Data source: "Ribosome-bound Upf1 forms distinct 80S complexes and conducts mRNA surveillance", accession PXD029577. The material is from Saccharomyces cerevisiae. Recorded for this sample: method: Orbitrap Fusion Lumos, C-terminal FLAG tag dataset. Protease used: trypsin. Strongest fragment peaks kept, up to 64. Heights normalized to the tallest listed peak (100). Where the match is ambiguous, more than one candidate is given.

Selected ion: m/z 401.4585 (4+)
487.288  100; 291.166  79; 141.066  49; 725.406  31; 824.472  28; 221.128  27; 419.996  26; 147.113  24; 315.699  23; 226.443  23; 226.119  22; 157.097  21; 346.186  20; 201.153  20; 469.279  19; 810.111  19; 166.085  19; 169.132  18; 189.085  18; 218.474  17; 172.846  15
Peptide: ADTTFDKVTHPVSGK (high)
Theoretical neutral mass: 1601.8049 Da
Share of listed intensity explained: 36%
Bond coverage: 3 of 14
From protein: GPI ethanolamine phosphate transferase 1 (MCD4, P36051)
Protein positions: 61-75
Taxon: Saccharomyces cerevisiae
Explained peaks:
mz,ion
147.113,y1
291.166,y3
469.279,y5-H2O
487.288,y5